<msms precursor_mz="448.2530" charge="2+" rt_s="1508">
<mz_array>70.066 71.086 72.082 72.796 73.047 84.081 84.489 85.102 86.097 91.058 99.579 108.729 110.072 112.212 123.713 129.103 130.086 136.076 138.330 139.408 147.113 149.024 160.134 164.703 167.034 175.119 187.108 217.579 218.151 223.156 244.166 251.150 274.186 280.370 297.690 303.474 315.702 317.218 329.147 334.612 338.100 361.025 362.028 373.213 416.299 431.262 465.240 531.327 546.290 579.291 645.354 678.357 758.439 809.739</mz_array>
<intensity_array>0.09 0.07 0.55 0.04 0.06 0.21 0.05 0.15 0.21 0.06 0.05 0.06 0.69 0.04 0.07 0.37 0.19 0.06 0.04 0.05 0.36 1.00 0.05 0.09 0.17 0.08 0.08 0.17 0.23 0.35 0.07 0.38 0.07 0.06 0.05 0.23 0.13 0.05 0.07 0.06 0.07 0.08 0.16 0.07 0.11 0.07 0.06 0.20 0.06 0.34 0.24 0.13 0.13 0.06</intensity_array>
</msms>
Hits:
1. HLVDNVAK (0.99)
Modified residues: none
Elemental formula: C39H66N12O12
Theoretical neutral mass: 894.4923 Da
Error: -1.0 ppm
Matched intensity: 54%
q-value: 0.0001
Precursor neutral mass: 894.491 Da
Stretches of unproven order: none
Assignments: 72.082 -> imm V | 84.081 -> imm K-NH3 | 86.097 -> imm L/I | 110.072 -> imm H | 129.103 -> y1-H2O+ | 130.086 -> y1-NH3+ | 147.113 -> y1+ | 218.151 -> y2+ | 223.156 -> a2+ | 251.150 -> b2+ | 317.218 -> y3+ | 329.147 -> int VDN | 431.262 -> y4+ | 465.240 -> b4+ | 546.290 -> y5+ | 579.291 -> b5+ | 645.354 -> y6+ | 678.357 -> b6+ | 758.439 -> y7+

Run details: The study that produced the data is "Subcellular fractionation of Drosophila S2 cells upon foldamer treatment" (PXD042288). Source organism: Drosophila melanogaster. Sample conditions: material: cultured cells; medium: Schneider's Drosophila medium; time: 48 h. Digestion was done with trypsin. Mass spectrometer Q Exactive HF, fragmentation HCD.